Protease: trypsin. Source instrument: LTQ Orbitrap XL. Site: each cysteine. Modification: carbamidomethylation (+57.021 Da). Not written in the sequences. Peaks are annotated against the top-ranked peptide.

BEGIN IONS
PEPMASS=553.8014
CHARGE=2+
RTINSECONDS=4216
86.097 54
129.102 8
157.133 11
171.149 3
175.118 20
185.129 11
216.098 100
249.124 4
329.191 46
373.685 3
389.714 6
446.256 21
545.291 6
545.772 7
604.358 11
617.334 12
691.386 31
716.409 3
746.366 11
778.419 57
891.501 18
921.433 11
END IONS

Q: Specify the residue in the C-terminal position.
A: R, arginine.

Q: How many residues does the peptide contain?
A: Length: 10 residues.

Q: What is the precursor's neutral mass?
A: 1105.588 Da; that is (m/z − 1.00728) times 2.

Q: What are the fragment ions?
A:
175.118,y_1
329.191,y_3
604.358,y_5
691.386,y_6
891.501,y_8
446.256,y_8++
216.098,b_2
778.419,b_7
389.714,b_7++
545.291,p-NH3++
86.097,immonium L/I

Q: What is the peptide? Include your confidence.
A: TNLSSFKPGR
Confidence: 0.99
Competing matches: none in contention

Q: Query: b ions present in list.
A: b2 and b7.

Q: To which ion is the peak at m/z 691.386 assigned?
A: m/z 691.386 corresponds to y_6, i.e. the last 6 residues (SFKPGR), charge 1+.

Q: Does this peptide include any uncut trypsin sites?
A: No.

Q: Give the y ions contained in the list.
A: y1, y3, y5, y6 and y8.